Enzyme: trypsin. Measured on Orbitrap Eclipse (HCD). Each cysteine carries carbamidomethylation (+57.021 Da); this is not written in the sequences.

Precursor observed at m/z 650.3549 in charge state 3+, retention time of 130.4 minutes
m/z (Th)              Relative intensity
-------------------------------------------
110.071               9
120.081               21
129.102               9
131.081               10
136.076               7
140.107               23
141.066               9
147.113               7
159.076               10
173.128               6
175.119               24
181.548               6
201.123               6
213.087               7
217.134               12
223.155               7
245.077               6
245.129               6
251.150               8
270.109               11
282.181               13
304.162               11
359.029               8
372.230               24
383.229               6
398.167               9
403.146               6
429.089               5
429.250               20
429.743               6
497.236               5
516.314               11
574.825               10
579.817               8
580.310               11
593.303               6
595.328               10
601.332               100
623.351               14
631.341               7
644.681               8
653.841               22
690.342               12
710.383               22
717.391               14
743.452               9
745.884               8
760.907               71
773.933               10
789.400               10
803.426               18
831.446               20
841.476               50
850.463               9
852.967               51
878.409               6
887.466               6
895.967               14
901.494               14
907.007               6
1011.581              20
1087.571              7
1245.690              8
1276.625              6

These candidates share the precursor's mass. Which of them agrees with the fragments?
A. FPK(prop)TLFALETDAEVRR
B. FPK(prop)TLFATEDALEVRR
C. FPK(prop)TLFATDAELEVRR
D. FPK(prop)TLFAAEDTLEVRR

B fits best. Match counts for b and y ions: 9 for A, 12 for B, 9 for C and 9 for D.

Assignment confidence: 90%
Annotation:
  120.081 imm F
  175.119 y1
  217.134 a2
  245.129 b2
  372.230 y6++
  383.229 internal PK(prop)T
  429.250 b3
  429.743 y7++
  580.310 y10++
  601.332 y15+++
  644.681 precursor-NH3+++
  653.841 y11++
  710.383 y12++
  743.452 y6
  760.907 y13++
  852.967 y14++
  901.494 y15++